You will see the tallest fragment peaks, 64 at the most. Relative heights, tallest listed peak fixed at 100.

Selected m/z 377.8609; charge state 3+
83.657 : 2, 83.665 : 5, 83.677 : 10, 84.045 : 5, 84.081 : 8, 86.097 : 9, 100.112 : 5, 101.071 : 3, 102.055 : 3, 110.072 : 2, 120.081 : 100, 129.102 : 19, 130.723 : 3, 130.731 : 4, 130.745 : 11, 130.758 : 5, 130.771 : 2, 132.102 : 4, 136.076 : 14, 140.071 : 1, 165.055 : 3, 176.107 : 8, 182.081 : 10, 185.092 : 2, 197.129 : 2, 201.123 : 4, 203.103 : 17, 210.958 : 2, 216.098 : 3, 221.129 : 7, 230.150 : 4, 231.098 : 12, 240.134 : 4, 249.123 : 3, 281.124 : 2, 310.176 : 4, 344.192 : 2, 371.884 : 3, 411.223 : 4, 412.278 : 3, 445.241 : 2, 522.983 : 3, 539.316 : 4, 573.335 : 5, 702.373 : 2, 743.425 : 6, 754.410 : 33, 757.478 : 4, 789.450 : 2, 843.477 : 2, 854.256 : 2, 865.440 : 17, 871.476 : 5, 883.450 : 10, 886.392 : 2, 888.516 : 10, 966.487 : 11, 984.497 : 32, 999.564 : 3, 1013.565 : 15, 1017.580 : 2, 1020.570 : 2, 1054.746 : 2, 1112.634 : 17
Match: FTESQKTKY
Conf.: very strong
Matched intensity: 61%
Bonds covered: 7 of 8
Taxon: Homo sapiens
Neutral mass: 1130.561 Da
Identified fragments:
m/z 182.081: y1
m/z 310.176: y2
m/z 411.223: y3
m/z 539.316: y4
m/z 754.410: y6
m/z 883.450: y7
m/z 984.497: y8
m/z 249.123: b2
m/z 865.440: y7-H2O
m/z 966.487: y8-H2O
m/z 221.129: a2
m/z 203.103: int. TE-CO
m/z 216.098: int. SQ
m/z 230.150: int. KT
m/z 231.098: int. TE
m/z 344.192: int. SQK
m/z 445.241: int. SQKT
m/z 84.045: imm(E-H2O)
m/z 84.081: imm(K-NH3)
m/z 101.071: imm(Q)
m/z 102.055: imm(E)
m/z 120.081: imm(F)
m/z 136.076: imm(Y)

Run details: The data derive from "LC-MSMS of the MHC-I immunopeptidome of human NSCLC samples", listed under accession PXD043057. The sample comes from Homo sapiens. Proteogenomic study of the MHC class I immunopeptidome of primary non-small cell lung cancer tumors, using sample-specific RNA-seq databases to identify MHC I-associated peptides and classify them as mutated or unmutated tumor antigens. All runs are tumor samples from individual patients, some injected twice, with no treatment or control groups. The sample: material: lung tumor tissue; clinical group: non-small cell lung carcinoma; extract: MHC class I immunoprecipitation (W6/32), eluted peptides. Sample preparation did not include digestion with a protease. Recorded on orbitrap.